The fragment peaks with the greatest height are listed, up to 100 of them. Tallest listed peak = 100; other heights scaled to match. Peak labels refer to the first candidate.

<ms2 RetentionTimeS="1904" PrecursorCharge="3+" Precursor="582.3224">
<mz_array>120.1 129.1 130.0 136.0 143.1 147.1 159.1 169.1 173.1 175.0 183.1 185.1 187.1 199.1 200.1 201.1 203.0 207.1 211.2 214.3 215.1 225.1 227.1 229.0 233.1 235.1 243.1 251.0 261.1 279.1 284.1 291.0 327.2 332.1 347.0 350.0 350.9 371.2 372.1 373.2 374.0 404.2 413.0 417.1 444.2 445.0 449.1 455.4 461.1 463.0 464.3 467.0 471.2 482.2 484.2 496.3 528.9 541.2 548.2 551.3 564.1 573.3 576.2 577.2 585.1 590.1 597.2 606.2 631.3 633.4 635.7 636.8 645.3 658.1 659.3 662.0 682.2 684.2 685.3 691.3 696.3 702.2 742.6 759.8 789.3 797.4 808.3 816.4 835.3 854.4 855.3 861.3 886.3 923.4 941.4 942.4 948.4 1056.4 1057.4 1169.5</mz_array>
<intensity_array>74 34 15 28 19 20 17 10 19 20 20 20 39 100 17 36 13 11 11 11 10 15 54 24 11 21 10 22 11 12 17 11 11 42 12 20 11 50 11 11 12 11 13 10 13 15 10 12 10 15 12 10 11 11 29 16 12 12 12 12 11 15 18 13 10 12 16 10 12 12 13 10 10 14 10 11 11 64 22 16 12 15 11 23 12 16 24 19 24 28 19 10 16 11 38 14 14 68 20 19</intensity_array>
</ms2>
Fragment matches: y1 +K = 147.1, y2 +H = 284.1, y3 +S = 371.2, y4 +I = 484.2, y5 +L = 597.2, y6 +S = 684.2, y7 +I = 797.4, y8 +G = 854.4, y9 +S = 941.4, y9++ = 471.2, y10 +D = 1056.4, y10++ = 528.9, y11 +L = 1169.5, y13++ +SF = 702.2, y14++ +D = 759.8, y15++ +L = 816.4, b2 +IL = 227.1, b9 = 948.4, b12++ +ISL = 631.3, y1-H2O = 129.1, a2 = 199.1, imm. F = 120.1, y3 13C = 372.1, y6 13C = 685.3, y8 13C = 855.3, y9 13C = 942.4, y10 13C = 1057.4
Leading candidate: ILDSFLDSGISLISHK [0.99]
Theoretical neutral mass: 1743.9407 Da
Share of listed intensity explained: 43%
Bonds covered: 14 of 15
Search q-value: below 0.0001
From protein: Protein virilizer (vir, Q9W1R5)
Species: Drosophila melanogaster
Measured neutral mass: 1743.945 Da
Residues whose order the peaks leave open: S4-F5

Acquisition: Organisms in this study: Drosophila melanogaster and Homo sapiens. Sample conditions: strain: S2. The peptides come from proteins digested with trypsin. Data acquired on Orbitrap Fusion. Fragment masses are of low resolution, good to about 0.5 m/z.